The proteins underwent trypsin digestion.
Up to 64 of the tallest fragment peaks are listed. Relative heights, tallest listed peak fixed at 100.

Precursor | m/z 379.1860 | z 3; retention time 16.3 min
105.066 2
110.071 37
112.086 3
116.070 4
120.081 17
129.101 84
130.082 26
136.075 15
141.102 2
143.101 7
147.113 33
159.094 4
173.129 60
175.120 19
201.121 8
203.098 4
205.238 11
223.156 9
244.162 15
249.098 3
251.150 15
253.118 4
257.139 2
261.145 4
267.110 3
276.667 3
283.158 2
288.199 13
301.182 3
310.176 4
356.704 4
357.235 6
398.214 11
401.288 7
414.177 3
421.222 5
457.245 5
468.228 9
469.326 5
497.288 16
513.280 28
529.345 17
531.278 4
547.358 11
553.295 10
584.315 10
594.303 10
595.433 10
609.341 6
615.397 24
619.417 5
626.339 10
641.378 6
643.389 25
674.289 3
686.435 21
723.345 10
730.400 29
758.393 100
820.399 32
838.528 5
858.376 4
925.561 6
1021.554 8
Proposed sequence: SIDPEHFYK - 99%
Modifications: none
Chemical formula: C53H74N12O16
Calculated monoisotopic mass: 1134.5346 Da
Error: +1.4 ppm
Share of listed intensity explained: 37%
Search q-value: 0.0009
Order not shown by the fragments: S1-I2
What each peak is: 129.10 y1-H2O; 173.13 a2; 110.07 Imm-H; 147.11 y1; 820.40 y6; 120.08 Imm-F; 136.08 Imm-Y; 594.30 y4; 723.35 y5; 201.12 b2; 457.25 y3; 310.18 y2; 674.29 int(PEHFY); 414.18 int(EHF)